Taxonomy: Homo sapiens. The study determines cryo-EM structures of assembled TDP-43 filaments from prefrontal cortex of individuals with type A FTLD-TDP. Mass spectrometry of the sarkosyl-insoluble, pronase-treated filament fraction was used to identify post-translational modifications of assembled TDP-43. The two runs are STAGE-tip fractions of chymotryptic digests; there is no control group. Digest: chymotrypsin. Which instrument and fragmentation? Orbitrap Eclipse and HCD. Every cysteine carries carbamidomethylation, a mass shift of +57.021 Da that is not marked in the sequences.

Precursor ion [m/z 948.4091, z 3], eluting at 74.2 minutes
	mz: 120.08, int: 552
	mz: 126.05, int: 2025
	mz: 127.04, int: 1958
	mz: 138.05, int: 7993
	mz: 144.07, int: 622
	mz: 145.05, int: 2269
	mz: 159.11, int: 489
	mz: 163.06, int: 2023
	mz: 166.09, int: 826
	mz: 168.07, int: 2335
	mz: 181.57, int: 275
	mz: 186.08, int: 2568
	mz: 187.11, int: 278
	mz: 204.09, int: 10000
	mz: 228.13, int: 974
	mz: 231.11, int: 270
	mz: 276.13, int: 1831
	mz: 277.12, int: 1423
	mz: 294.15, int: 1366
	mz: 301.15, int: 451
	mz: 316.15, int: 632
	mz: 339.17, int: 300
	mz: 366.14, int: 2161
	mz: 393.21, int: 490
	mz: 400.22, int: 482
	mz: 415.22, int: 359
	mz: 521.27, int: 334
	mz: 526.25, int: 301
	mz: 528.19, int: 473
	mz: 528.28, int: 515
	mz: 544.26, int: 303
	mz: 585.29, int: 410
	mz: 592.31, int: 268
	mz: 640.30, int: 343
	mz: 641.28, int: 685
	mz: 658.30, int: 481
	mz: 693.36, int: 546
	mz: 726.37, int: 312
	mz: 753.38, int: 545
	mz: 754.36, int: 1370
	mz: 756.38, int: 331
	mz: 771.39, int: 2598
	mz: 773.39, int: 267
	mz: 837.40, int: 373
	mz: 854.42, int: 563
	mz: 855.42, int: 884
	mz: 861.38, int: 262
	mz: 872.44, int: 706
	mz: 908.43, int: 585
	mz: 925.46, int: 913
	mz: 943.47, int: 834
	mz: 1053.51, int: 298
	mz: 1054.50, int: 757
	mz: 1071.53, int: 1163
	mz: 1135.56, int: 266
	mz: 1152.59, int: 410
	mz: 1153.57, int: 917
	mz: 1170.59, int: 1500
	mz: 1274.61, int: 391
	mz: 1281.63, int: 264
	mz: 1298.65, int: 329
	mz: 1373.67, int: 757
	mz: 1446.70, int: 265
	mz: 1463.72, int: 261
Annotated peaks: -
Call: no peptide assigned
Neutral mass: 2842.205 Da